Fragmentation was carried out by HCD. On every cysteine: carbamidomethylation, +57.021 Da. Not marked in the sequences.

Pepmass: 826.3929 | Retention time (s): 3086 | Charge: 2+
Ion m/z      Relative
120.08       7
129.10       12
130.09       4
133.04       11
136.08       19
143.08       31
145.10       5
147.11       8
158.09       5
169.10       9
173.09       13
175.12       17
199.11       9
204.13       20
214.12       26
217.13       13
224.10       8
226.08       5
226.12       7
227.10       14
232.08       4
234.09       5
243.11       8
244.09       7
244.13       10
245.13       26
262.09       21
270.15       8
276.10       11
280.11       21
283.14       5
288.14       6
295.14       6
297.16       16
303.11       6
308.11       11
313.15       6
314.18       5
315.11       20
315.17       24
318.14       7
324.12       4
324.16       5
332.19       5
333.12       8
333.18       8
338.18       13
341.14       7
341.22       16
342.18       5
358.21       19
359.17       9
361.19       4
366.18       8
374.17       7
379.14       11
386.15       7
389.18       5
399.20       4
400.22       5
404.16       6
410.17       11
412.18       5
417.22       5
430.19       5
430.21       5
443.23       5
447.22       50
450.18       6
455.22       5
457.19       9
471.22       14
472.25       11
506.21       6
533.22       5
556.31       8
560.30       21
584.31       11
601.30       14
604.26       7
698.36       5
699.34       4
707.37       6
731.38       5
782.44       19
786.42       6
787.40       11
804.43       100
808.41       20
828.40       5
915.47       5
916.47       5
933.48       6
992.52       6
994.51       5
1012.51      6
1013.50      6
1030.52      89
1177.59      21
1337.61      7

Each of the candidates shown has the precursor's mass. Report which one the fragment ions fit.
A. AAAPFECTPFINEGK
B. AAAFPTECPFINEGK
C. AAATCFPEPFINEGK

It's C: AAATCFPEPFINEGK.

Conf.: 99%
Identified fragments:
120.08 → imm F
129.10 → y1-H2O
130.09 → y1-NH3
133.04 → imm C(cam)
143.08 → b2
145.10 → AT-CO internal
147.11 → y1
173.09 → AT internal
199.11 → PE-CO internal
204.13 → y2
214.12 → b3
217.13 → FP-CO internal
226.08 → NE-H2O internal
226.12 → AAT-H2O internal
227.10 → PE internal
234.09 → TC-CO internal
244.09 → NE internal
244.13 → AAT internal
245.13 → FP internal
262.09 → TC internal
280.11 → CF-CO internal
297.16 → b4-H2O
308.11 → CF internal
315.11 → ATC-H2O internal
315.17 → b4
324.16 → PEP internal
333.12 → ATC internal
333.18 → y3
358.21 → PFI internal
374.17 → FPE internal
404.16 → AATC internal
430.19 → y4-NH3
447.22 → y4
457.19 → b5-H2O
471.22 → FPEP internal
472.25 → PFIN internal
506.21 → TCFP internal
560.30 → y5
584.31 → PEPFI internal
601.30 → PFINE internal
604.26 → b6-H2O
698.36 → PEPFIN internal
707.37 → y6
786.42 → y7-H2O
787.40 → y7-NH3
804.43 → y7
915.47 → y8-H2O
916.47 → y8-H2O M+1
1012.51 → y9-H2O
1013.50 → y9-NH3
1030.52 → y9
1177.59 → y10
1337.61 → y11